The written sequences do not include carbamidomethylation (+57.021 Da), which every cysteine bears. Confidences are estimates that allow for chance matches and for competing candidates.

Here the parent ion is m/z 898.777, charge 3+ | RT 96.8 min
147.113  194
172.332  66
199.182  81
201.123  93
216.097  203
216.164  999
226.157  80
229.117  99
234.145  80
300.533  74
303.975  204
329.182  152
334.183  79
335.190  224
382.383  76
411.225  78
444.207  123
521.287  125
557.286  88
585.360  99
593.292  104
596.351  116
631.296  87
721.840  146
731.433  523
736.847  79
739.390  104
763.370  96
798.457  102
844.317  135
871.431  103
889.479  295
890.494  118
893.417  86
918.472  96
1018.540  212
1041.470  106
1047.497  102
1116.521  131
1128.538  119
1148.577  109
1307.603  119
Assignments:
y1	147.113
b2	216.097
y2	234.145
b3	329.182
y3	335.190
b4	444.207
y5	521.287
b5	557.286
y7	731.433
b7-18	739.390
y10	1018.540
y12	1307.603
Interpretation: SQLDLSIDSLDLSCEEGTPLSVTSK (prob. 90%)
PTMs: only the fixed ones
Explained intensity: 34%
Cleavages seen: 11 of 24
Source protein: Nuclear mitotic apparatus protein 1 (NUMA1, A0ABI0P0E9)
Protein's organism: Bos taurus
Precursor neutral mass: 2693.309 Da

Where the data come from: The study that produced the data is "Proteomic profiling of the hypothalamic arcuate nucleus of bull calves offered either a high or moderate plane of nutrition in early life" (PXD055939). Organism of origin: Bos taurus. Sample details: material: hypothalamic arcuate nucleus. Cleaved with trypsin. Peptides were fragmented with HCD and the spectra were recorded on Q Exactive HF.